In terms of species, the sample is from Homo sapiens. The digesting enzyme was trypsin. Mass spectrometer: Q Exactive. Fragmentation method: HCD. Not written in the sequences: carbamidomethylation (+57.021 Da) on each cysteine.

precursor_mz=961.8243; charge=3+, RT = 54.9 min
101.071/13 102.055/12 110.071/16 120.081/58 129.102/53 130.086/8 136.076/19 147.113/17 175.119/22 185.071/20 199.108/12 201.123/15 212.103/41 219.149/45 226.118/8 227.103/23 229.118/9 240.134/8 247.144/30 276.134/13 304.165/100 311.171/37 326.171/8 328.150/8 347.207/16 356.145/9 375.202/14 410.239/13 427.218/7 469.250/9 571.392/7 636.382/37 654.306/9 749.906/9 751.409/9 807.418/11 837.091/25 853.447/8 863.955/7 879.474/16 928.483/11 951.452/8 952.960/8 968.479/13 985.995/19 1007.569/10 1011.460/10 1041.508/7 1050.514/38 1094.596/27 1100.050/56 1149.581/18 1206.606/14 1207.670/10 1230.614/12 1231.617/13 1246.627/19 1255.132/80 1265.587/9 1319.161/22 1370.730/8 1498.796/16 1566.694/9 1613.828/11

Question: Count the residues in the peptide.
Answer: Residue count: 25.

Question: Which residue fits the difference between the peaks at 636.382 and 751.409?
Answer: The separation is 115.027, consistent with aspartate (D) at residue mass 115.027.

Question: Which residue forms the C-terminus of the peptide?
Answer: It is arginine (R).

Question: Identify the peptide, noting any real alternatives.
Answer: VFGAPNVVEDEIDQYLSKQDGKIYR, very strong

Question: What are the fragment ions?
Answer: y1 175.12, y5 636.38, y6 751.41, y7 879.47, y8 1007.57, y9 1094.60, y10 1207.67, y11 1370.73, y12 1498.80, y12^2+ 749.91, y13 1613.83, y13^2+ 807.42, y14^2+ 863.96, y15^2+ 928.48, y16^2+ 986.00, y17^2+ 1050.51, y18^2+ 1100.05, y19^2+ 1149.58, y20^2+ 1206.61, y21^2+ 1255.13, y23^2+ 1319.16, b2 247.14, b3 304.17, b4 375.20, y17-H2O^2+ 1041.51, y21-NH3^2+ 1246.63, a2 219.15, a4 347.21, int LS 201.12, int PN 212.10, int GAP 226.12, int VE 229.12, int FGA 276.13, int PNV 311.17, int PNVV 410.24, int PNVVED 654.31, imm. Q 101.07, imm. E 102.06, imm. F 120.08, imm. Y 136.08

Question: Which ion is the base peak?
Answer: Identity of m/z 304.165: b3 - the first 3 residues (VFG), charge 1+.

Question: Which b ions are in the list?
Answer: b2, b3 and b4.